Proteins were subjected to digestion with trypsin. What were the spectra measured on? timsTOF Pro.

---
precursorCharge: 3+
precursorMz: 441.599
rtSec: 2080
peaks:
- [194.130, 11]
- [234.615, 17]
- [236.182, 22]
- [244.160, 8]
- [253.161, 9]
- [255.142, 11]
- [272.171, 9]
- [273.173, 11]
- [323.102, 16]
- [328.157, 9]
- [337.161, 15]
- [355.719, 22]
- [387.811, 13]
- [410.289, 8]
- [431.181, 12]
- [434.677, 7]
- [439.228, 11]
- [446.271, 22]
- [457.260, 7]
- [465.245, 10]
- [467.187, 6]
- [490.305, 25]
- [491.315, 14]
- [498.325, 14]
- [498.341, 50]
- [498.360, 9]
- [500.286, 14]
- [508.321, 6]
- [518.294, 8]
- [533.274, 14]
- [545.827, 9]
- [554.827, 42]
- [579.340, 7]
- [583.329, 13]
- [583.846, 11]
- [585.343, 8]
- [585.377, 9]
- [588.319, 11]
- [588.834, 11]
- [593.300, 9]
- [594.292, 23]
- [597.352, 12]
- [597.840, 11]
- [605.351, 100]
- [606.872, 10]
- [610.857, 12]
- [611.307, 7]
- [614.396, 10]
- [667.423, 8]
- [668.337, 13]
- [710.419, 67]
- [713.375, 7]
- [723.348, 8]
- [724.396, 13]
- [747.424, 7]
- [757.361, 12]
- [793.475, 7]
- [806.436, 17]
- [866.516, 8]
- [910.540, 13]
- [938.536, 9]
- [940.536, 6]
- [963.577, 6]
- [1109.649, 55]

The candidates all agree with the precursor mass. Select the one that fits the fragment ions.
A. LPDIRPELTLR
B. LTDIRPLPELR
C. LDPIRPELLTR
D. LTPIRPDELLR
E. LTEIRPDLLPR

E, peptide LTEIRPDLLPR.

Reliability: 0.99
Labelled peaks: {"y10++": 605.351, "b6": 710.419, "y4": 498.341, "y9++": 554.827, "y8++": 490.305, "b6++": 355.719, "int. TEIR": 500.286, "a8": 910.540, "y2-NH3": 255.142, "y2": 272.171, "y9-H2O++": 545.827, "b8": 938.536, "y7": 866.516, "b4": 457.260}